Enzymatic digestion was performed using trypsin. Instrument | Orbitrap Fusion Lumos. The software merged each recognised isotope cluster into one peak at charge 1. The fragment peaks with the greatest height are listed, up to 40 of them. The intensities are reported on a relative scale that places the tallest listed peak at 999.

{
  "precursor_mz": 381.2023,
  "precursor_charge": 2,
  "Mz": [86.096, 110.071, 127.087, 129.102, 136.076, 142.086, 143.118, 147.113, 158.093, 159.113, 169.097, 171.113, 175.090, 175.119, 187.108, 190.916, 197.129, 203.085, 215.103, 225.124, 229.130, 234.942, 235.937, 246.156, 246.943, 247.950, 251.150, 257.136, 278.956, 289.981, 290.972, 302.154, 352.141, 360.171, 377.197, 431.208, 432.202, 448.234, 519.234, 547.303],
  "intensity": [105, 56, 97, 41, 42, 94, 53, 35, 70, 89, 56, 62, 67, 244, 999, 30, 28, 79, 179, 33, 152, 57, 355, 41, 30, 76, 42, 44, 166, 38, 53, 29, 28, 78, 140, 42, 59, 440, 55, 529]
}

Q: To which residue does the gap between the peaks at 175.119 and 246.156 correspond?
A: A gap of 71.037 fits alanine (A), residue mass 71.037.

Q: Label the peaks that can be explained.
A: 175.119: y1 +R | 246.156: y2 +A | 377.197: y3 +M | 448.234: y4 +A | 547.303: y5 +V | 215.103: b2 +DV | 158.093: y1-NH3 | 229.130: y2-NH3 | 360.171: y3-NH3 | 431.208: y4-NH3 | 187.108: a2 | 143.118: int VA-CO | 171.113: int VA | 175.090: int AM-CO | 203.085: int AM | 302.154: int VAM

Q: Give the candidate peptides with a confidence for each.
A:
  DVVAMAR 0.95

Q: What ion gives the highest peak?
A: m/z 187.108 is assigned as a2, that is, the first 2 residues (DV), charge 1+, minus CO.

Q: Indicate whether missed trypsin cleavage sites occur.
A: Count: 0.

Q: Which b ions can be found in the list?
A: b2.